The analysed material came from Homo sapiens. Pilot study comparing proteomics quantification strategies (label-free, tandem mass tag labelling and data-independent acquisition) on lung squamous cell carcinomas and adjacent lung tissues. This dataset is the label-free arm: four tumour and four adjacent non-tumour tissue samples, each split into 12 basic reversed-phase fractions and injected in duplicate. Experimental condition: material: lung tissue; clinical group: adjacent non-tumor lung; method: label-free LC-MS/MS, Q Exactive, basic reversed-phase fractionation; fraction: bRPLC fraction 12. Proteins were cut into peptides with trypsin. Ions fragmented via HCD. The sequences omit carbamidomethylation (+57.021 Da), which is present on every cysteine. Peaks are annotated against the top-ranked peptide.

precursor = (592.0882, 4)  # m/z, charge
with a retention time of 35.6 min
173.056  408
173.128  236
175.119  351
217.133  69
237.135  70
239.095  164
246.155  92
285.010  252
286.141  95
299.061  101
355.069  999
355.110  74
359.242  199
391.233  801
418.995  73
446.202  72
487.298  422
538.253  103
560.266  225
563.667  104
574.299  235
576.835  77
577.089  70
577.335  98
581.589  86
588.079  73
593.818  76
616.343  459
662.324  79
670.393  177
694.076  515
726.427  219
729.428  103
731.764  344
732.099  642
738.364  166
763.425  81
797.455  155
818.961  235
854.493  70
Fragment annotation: y1 = 175.119; y2 = 246.155; y3 = 359.242; y4 = 487.298; y5 = 616.343; y6 = 729.428; y16+++ = 670.393; y17+++ = 694.076; y18+++ = 731.764; b1 = 173.056; b2 = 286.141; b13++ = 818.961; y18+++ iso1 = 732.099
Candidate sequences:
  [Carbamyl]-ELALRNELIRQEKLEQLAR [99%]
Share of listed intensity explained: 46%
Bond coverage: 9 of 18
Observed mass: 2364.324 Da